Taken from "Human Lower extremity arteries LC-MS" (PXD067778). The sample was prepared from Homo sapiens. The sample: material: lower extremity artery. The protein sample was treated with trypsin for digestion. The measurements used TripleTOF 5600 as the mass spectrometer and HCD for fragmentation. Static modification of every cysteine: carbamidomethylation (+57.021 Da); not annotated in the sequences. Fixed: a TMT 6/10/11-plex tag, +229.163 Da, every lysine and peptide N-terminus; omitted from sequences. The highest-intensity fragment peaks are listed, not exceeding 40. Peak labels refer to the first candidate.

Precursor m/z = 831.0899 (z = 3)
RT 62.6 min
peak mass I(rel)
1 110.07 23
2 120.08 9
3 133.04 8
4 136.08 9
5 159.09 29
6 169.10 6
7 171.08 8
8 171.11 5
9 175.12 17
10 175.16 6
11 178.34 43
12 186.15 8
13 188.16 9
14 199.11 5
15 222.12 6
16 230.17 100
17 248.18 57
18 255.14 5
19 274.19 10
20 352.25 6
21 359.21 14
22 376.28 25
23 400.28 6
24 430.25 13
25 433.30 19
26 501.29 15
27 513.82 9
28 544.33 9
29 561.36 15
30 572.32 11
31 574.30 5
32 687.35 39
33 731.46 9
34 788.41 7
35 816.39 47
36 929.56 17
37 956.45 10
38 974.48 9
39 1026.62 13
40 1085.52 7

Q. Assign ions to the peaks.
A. [(230.17, "cleaved tag"), (816.39, "b6"), (687.35, "b5"), (159.09, "immonium W"), (376.28, "y1"), (433.30, "y2"), (929.56, "y7"), (561.36, "y3"), (501.29, "b3"), (359.21, "b1"), (430.25, "b2"), (1026.62, "y8"), (572.32, "b4"), (731.46, "y5"), (513.82, "y8(2+)"), (544.33, "y3-NH3"), (133.04, "immonium C(cam)"), (1085.52, "b8-H2O"), (171.11, "int GL"), (199.11, "int TP")]

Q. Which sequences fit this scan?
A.
  EAAADEWTTCTPPTGLQGK, probability 99%

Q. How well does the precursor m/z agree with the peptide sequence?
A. Calculated m/z: 831.0895; error: +0.5 ppm.

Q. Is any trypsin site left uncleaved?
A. None present.